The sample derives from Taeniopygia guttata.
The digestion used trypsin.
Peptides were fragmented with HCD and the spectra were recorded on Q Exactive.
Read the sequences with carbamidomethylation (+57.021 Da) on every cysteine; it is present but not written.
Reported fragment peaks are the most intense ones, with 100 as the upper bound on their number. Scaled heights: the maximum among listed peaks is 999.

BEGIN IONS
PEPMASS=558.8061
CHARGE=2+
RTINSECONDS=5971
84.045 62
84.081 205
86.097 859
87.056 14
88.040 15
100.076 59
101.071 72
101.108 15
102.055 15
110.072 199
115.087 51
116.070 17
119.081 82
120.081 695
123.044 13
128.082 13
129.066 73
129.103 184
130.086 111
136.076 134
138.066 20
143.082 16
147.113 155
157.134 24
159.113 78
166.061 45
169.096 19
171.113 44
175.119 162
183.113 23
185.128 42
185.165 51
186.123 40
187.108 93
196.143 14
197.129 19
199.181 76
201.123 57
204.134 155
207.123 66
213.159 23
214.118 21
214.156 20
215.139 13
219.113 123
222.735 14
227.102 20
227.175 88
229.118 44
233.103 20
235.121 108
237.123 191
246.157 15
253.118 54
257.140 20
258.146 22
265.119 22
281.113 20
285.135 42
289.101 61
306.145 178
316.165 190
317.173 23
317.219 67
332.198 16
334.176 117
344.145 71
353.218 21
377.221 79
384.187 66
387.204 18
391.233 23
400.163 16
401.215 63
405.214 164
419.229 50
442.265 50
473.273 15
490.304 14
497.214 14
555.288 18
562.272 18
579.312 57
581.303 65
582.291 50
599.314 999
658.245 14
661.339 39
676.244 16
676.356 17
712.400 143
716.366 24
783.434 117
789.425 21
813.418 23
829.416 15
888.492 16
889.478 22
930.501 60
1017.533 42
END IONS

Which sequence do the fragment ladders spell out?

Since the precursor at m/z 558.8061 has charge 2+, its neutral mass is 1115.598 Da.

The y ions, taken from the C-terminus, build up from water plus a proton (19.018):
y1 175.119: +156.101 = R
y3 401.215: +226.096 = a gap, perhaps E + P
y5 599.314: +198.099 = a gap, perhaps P + T
y6 712.400: +113.086 = L/I
y7 783.434: +71.034 = A
y8 930.501: +147.067 = F
y9 1017.533: +87.032 = S
Difference between MH+ and the last y ion: 99.07 = V

b series | from N-terminus | start H+ (1.007):
b2 187.108: +186.101 = a gap, perhaps S + V
b3 334.176: +147.068 = F
b4 405.214: +71.038 = A

So far the sequence reads VSFAL[198.099 Da][226.096 Da]R, with masses in place of the unread parts. Read L as L or I.

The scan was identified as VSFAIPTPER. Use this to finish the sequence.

198.099 Da is PT, whose residues add up to 198.100.
226.096 Da is PE, whose residues add up to 226.095.
Total: 1115.598 Da calculated, 1115.598 Da from the precursor.

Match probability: 0.99
Marked peaks: 175.119 [y1 +R], 401.215 [y3 +PE], 599.314 [y5 +PT], 712.400 [y6 +I], 783.434 [y7 +A], 930.501 [y8 +F], 1017.533 [y9 +S], 187.108 [b2 +VS], 334.176 [b3 +F], 405.214 [b4 +A], 384.187 [y3-NH3], 581.303 [y5-H2O], 582.291 [y5-NH3], 169.096 [b2-H2O], 316.165 [b3-H2O], 387.204 [b4-H2O], 159.113 [a2], 377.221 [a4], 157.134 [AI-CO internal], 185.128 [AI internal], 219.113 [FA internal], 227.102 [PE internal], 306.145 [SFA internal], 332.198 [FAI internal], 419.229 [SFAI internal], 84.045 [Imm-E-H2O], 86.097 [Imm-L/I], 102.055 [Imm-E], 120.081 [Imm-F]